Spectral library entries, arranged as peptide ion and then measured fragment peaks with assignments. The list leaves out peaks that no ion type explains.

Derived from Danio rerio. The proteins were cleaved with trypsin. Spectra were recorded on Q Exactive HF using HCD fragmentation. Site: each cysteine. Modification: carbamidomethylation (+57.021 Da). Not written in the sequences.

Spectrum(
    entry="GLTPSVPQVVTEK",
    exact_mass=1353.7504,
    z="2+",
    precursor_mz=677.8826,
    data=[(129.102, 11, "y1-18"), (143.118, 22, "a2"), (147.113, 9, "y1"), (157.098, 3, "int PS-28"), (167.082, 7, "int PS-18"), (171.113, 27, "b2"), (173.129, 3, "int VT-28"), (181.097, 5, "int TP-18"), (185.092, 16, "int PS"), (199.108, 5, "int TP"), (199.144, 4, "int VV"), (201.124, 3, "int VT"), (215.139, 3, "int LT"), (226.118, 5, "int PQ"), (244.165, 4, "a3"), (266.150, 20, "int PSV-18"), (268.131, 4, "int TPS-18"), (272.161, 14, "b3"), (284.161, 10, "int PSV"), (286.140, 4, "int TPS"), (325.187, 9, "int VPQ"), (377.203, 7, "y3"), (400.731, 10, "y7^2+"), (424.257, 7, "int VPQV"), (450.263, 3, "y8^2+"), (476.272, 5, "y4"), (537.299, 5, "b6-18"), (542.307, 33, "y10^2+"), (575.338, 4, "y5"), (583.827, 9, "y11-18^2+"), (592.831, 3, "y11^2+"), (654.342, 3, "int PQVVTE"), (668.878, 5, "prec-18^2+"), (782.449, 3, "y7-18"), (800.452, 100, "y7"), (899.517, 13, "y8"), (986.553, 15, "y9"), (1083.607, 50, "y10"), (1184.659, 3, "y11")]
)
Confidence in the match: 0.99

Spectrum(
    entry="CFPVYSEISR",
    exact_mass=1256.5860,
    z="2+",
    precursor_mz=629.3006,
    data=[(120.081, 23, "immonium F"), (133.043, 7, "a1"), (136.076, 6, "immonium Y"), (169.134, 28, "int PV-28"), (175.120, 8, "y1"), (197.129, 17, "int PV"), (201.124, 7, "int IS"), (244.141, 4, "y2-18"), (262.151, 3, "y2"), (280.112, 71, "a2"), (308.106, 11, "b2"), (375.234, 3, "y3"), (475.751, 16, "y8^2+"), (591.311, 10, "y5"), (754.373, 39, "y6"), (853.444, 15, "y7"), (950.496, 100, "y8")]
)
Confidence in the match: 0.99